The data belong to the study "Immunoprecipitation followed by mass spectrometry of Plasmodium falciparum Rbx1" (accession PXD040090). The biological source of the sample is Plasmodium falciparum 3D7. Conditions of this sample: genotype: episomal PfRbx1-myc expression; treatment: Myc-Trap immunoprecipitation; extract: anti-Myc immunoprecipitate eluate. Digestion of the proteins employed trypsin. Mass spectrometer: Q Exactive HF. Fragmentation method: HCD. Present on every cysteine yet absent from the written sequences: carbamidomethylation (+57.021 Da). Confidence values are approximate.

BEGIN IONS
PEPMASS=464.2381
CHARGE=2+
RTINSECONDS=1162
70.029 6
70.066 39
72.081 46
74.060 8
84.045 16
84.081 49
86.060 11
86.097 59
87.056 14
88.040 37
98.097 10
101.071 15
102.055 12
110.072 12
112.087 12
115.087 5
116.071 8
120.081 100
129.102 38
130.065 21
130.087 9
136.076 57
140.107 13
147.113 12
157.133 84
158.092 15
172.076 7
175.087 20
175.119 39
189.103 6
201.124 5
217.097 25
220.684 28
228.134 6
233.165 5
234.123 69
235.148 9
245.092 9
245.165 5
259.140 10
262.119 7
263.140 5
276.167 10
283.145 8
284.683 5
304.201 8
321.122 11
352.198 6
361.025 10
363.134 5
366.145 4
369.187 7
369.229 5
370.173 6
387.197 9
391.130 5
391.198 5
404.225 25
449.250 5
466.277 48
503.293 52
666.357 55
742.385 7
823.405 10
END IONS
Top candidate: NFYVQTR (prob. 0.99)
Modified residues: none | Elemental formula: C42H62N12O12 | Calculated mass: 926.4610 Da | Mass error: +0.7 ppm | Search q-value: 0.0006 | Source protein: DNA helicase (PF3D7_1211700, Q8I5T4) | Protein positions: 615-621 | Precursor neutral mass: 926.462 Da | Residues the ladder does not order: N1-F2
Fragment assignments: [(120.08, "imm. F"), (234.12, "a2+"), (136.08, "imm. Y"), (666.36, "y5+"), (503.29, "y4+"), (72.08, "imm. V"), (175.12, "y1+"), (404.23, "y3+"), (84.05, "imm. Q-NH3"), (101.07, "imm. Q"), (158.09, "y1-NH3+"), (87.06, "a1+"), (112.09, "imm. R-NH3"), (259.14, "y2-NH3+"), (276.17, "y2+"), (387.20, "y3-NH3+"), (245.09, "b2-NH3+"), (74.06, "imm. T"), (262.12, "b2+"), (228.13, "VQ internal"), (391.20, "YVQ internal"), (263.14, "YV internal")]